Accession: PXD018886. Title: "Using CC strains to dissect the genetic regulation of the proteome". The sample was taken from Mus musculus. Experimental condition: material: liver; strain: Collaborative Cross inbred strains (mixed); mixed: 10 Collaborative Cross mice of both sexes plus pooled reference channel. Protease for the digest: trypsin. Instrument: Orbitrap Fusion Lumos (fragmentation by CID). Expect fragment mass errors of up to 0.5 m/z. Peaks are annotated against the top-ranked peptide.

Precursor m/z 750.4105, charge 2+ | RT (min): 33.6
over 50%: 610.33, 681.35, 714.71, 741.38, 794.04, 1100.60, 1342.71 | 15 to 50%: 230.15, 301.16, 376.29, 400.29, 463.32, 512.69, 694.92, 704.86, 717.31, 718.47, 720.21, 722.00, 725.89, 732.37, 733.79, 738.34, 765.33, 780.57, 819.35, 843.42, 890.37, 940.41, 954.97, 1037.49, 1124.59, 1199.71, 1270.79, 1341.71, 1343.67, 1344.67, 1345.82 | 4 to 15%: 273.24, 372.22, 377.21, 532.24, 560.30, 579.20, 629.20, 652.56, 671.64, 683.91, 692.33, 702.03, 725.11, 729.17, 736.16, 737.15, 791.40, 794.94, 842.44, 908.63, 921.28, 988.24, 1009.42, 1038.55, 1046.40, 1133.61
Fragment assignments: 376.29 -> y1 +K[TMT6plex] | 463.32 -> y2 +S | 610.33 -> y3 +F | 681.35 -> y4 +A | 780.57 -> y5 +V | 940.41 -> y6 +C[Carbamidomethyl] | 1100.60 -> y7 +C[Carbamidomethyl] | 1199.71 -> y8 +V | 301.16 -> b1 +[TMT6plex]-A | 400.29 -> b2 +V | 560.30 -> b3 +C[Carbamidomethyl] | 720.21 -> b4 +C[Carbamidomethyl] | 819.35 -> b5 +V | 890.37 -> b6 +A | 1037.49 -> b7 +F | 1124.59 -> b8 +S | 273.24 -> a1 | 372.22 -> a2 | 532.24 -> a3 | 692.33 -> a4 | 791.40 -> a5 | 741.38 -> p-18^2 | 377.21 -> y1 isotope | 1038.55 -> b7 isotope
Candidates, best first:
1. [TMT6plex]-AVC[Carbamidomethyl]C[Carbamidomethyl]VAFSK[TMT6plex] [99%]
PTMs: a TMT 6/10/11-plex tag on the N-terminus, carbamidomethylation on C3, carbamidomethylation on C4 and a TMT 6/10/11-plex tag on K9 | Molecular formula: C60[13C]8H112N14[15N]2O17S2 | Explained intensity: 45% | Bond coverage: 8 of 8 | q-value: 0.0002 | From protein: Echinoderm microtubule-associated protein-like 2 (Eml2, Q7TNG5) | Observed mass: 1498.806 Da | Residues whose order the peaks leave open: none